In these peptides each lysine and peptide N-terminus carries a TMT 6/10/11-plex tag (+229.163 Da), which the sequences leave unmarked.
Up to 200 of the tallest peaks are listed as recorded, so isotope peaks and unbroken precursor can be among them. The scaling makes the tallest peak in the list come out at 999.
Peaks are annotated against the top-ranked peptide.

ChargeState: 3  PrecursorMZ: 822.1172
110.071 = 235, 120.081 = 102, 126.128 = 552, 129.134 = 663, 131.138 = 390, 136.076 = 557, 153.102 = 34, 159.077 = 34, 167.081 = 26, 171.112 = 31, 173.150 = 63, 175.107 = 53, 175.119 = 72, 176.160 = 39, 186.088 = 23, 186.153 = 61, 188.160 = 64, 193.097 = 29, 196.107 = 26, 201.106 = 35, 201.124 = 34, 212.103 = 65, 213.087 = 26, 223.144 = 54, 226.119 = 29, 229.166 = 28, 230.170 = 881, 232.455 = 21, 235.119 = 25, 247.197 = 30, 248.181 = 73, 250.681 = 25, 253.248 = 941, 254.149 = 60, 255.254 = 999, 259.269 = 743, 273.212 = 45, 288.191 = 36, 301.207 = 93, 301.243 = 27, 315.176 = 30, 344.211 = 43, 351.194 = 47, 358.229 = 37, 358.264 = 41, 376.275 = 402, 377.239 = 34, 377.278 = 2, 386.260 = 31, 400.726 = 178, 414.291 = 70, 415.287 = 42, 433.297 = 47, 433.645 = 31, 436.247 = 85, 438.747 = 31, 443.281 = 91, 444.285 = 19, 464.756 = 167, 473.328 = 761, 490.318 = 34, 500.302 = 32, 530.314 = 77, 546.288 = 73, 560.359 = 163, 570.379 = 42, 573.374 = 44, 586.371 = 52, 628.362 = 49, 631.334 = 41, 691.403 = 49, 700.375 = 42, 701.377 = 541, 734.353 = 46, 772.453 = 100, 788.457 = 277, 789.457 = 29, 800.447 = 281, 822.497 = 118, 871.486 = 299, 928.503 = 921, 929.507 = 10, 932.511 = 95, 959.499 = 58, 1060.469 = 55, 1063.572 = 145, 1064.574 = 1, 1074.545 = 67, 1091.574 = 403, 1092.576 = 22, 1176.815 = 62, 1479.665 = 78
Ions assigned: 928.503 b8 | 230.170 tag ion | 473.328 y2 | 129.134 reporter | 136.076 imm Y | 126.128 reporter | 701.377 b5 | 1091.574 b9 | 376.275 y1 | 131.138 reporter | 871.486 b7 | 800.447 b6 | 788.457 y5 | 560.359 y3 | 1063.572 a9 | 772.453 a6 | 932.511 y7 | 443.281 b2 | 530.314 b3 | 1074.545 b9-17 | 959.499 y18-17^2+ | 691.403 y4 | 344.211 b1 | 415.287 a2 | 358.264 y1-18 | 159.077 GT internal | 171.112 VA internal | 789.457 y5 isotope | 1092.576 b9 isotope | 444.285 b2 isotope | 929.507 b8 isotope | 377.278 y1 isotope | 1064.574 a9 isotope
Best match: NVSGNVAGYIGTAVGSPMSPK (99%)
Chemical formula: C102[13C]8H180N26[15N]2O33S | Calculated monoisotopic mass: 2463.3197 Da | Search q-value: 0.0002 | Neutral mass: 2463.330 Da

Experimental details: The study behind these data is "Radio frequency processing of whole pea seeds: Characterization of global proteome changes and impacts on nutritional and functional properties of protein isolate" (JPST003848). The sample was obtained from Lathyrus oleraceus subsp. oleraceus. Recorded for this sample: material: seed protein isolate. The sample was digested using trypsin. Analysis was carried out on Q Exactive.